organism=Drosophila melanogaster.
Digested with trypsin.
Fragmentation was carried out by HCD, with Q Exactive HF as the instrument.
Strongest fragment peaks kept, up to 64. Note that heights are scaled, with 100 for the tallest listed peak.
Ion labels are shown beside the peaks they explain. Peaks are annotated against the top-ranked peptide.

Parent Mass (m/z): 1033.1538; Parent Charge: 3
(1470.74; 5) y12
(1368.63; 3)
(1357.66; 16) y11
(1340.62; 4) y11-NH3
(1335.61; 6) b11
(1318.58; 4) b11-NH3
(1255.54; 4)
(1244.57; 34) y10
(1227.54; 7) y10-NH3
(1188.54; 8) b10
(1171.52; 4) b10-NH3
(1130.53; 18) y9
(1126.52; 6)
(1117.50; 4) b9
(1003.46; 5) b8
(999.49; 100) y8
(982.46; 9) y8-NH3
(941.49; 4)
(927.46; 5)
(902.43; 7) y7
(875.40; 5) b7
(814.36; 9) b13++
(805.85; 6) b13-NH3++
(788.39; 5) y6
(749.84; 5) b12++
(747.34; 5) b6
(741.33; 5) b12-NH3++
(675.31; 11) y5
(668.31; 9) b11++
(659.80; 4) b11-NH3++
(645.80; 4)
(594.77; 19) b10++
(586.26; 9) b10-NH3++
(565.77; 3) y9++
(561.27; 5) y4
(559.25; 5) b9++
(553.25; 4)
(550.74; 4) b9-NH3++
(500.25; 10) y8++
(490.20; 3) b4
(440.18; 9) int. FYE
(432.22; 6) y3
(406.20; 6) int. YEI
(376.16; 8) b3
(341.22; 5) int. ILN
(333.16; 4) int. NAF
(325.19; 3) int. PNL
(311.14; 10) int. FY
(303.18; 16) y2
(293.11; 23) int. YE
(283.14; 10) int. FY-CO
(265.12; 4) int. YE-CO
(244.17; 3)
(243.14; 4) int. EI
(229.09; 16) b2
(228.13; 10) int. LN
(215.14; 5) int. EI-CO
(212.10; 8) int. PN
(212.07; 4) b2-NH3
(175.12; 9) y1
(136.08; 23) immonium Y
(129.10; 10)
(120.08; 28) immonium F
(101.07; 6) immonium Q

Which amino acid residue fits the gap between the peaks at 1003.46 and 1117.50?
Between the peaks lies a gap of 114.04, matching asparagine (N), for which the residue mass is 114.04.

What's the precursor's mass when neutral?
Neutral mass: 3096.440 Da; formula: (m/z − 1.00728) × 3.

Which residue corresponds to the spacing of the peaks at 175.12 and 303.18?
The two peaks differ by 128.06; this matches glutamine (Q), residue mass 128.06.

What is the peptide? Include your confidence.
#1 NNFNKEQQNAFYEILNMPNLNEEQR [confident]